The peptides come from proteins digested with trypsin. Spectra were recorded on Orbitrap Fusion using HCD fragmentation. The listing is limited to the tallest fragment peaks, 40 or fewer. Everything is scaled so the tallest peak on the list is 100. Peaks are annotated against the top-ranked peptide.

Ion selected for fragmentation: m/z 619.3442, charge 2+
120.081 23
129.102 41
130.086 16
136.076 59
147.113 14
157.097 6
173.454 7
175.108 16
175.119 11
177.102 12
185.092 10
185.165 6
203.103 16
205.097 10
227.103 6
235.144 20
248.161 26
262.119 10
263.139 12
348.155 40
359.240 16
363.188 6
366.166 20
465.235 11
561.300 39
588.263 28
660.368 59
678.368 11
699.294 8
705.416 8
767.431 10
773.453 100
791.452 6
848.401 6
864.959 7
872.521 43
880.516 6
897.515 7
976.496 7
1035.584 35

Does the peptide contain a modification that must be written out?
No, nothing to report.

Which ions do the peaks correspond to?
773.453	y7
136.076	imm(Y)
660.368	y6
872.521	y8
348.155	b3-18
561.300	y5
1035.584	y9
366.166	b3
235.144	int. YV-28
359.240	y3
203.103	b2
175.108	a2
263.139	int. YV
465.235	b4
175.119	y1
185.092	b2-18

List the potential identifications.
TTYVLVSDIAR [99%]